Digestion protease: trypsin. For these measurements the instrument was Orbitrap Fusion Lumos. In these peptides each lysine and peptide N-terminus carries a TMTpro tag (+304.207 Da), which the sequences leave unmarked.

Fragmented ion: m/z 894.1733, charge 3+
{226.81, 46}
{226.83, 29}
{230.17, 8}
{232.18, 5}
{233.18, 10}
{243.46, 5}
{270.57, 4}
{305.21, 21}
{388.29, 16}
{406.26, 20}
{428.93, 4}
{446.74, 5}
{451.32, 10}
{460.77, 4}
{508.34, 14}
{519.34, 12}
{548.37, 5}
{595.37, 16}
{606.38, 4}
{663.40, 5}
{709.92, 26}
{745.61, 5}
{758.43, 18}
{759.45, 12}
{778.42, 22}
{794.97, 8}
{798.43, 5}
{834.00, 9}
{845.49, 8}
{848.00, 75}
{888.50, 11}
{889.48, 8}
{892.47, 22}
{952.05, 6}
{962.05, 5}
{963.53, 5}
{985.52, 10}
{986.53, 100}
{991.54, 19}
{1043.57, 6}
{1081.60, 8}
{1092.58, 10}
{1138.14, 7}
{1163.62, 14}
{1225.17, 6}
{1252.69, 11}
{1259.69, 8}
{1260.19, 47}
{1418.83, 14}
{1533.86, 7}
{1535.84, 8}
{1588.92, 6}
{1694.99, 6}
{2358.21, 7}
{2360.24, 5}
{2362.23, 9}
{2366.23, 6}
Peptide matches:
  TISGDNVTAVKPMYSGK (99%)
Elemental formula: C100[13C]21H201N23[15N]6O35S | Monoisotopic mass: 2679.5087 Da | Share of listed intensity explained: 65% | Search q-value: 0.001 | From protein: Electron transfer flavoprotein subunit alpha (etfA, Q6MRQ3) | Protein positions: 120-136 | Cleavage: one end was not made by the enzyme | Stretches of unproven order: none
Peak assignments: 305.21 whole tag, 406.26 b1, 451.32 y1, 508.34 y2, 519.34 b2, 595.37 y3, 606.38 b3, 663.40 b4, 709.92 y7^2, 758.43 y4, 759.45 y8^2, 778.42 b5, 794.97 y9^2, 845.49 y10^2, 848.00 b11^2, 888.50 precursor-17^3, 889.48 y5, 892.47 b6, 952.05 y12^2, 962.05 b13^2, 963.53 a7, 986.53 y6, 991.54 b7, 1043.57 b14^2, 1081.60 y15^2, 1092.58 b8, 1138.14 y16^2, 1163.62 b9, 1418.83 y7, 1588.92 y9, 1694.99 b11